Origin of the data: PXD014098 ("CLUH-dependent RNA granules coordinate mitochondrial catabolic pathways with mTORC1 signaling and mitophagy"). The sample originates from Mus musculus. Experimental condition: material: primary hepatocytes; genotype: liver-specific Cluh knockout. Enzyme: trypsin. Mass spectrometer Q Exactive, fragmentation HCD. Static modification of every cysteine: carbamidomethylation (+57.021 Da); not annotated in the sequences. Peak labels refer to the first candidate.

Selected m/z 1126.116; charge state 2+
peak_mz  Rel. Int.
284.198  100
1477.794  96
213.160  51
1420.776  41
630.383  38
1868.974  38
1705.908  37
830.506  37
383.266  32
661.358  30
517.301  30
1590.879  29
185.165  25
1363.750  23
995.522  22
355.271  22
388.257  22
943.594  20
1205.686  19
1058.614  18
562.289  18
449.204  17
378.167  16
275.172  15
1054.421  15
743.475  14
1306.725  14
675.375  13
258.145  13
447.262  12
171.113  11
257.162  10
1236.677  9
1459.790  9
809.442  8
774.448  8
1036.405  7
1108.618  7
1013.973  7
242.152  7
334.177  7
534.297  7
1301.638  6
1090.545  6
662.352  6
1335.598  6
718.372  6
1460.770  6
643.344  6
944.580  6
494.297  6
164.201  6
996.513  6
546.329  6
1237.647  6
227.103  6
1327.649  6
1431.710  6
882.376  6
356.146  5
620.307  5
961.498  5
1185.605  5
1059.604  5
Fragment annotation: {"275.17": "y(2)", "388.26": "y(3)", "517.30": "y(4)", "630.38": "y(5)", "743.48": "y(6)", "830.51": "y(7)", "943.59": "y(8)", "1058.61": "y(9)", "1205.69": "y(10)", "1306.73": "y(11)", "1363.75": "y(12)", "1420.78": "y(13)", "1477.79": "y(14)", "1590.88": "y(15)", "1705.91": "y(16)", "1868.97": "y(17)", "213.16": "b(2)", "284.20": "b(3)", "383.27": "b(4)", "546.33": "b(5)", "661.36": "b(6)", "774.45": "b(7)", "257.16": "y(2)-H2O", "258.15": "y(2)-NH3", "1459.79": "y(14)-H2O", "1460.77": "y(14)-NH3", "643.34": "b(6)-H2O", "185.17": "a(2)", "355.27": "a(4)", "171.11": "internal AV", "242.15": "internal IQ", "334.18": "internal AVY", "378.17": "internal VYD", "447.26": "internal IAVY", "449.20": "internal AVYD"}
Best match: VIAVYDLGGGTFDISILEIQK (high, 99%)
Molecular formula: C104H167N23O32 | Explained intensity: 80% | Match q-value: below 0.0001 | Order not shown by the fragments: V1-I2, Q20-K21